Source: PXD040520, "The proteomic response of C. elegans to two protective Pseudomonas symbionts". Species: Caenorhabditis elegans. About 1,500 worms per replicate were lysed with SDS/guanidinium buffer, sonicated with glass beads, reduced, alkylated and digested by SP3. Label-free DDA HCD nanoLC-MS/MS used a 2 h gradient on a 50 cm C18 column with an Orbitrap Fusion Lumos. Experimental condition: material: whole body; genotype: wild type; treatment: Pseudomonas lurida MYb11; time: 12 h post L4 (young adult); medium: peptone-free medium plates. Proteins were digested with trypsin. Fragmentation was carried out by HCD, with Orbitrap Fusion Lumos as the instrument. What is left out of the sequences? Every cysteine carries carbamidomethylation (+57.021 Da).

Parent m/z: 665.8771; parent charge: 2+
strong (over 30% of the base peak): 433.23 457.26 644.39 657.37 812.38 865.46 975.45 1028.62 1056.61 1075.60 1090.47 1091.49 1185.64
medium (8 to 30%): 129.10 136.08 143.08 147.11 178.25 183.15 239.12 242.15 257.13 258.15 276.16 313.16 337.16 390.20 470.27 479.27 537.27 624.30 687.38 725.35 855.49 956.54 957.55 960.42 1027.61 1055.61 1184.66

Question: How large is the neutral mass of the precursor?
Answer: Take the m/z, subtract 1.00728, multiply what remains by 2, and you get 1329.740 Da.

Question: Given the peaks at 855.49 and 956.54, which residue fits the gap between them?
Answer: Between the peaks lies a gap of 101.05, matching threonine (T), for which the residue mass is 101.05.

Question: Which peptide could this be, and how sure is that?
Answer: RLFVQPNTVEK
Match probability: 0.99

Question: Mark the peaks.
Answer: 129.10: y1-18; 147.11: y1; 258.15: y2-18; 276.16: y2; 644.39: b5; 657.37: p-17(2+); 687.38: y6; 855.49: b7; 956.54: b8; 957.55: b8 isotope; 1027.61: a9; 1055.61: b9
Apparently also in the isolation window: AAVDYSTSFNEK (2+, m/z 666.31): 143.08: b2; 242.15: b3; 390.20: y3; 537.27: y4; 624.30: y5; 725.35: y6; 812.38: y7; 975.45: y8; 1090.47: y9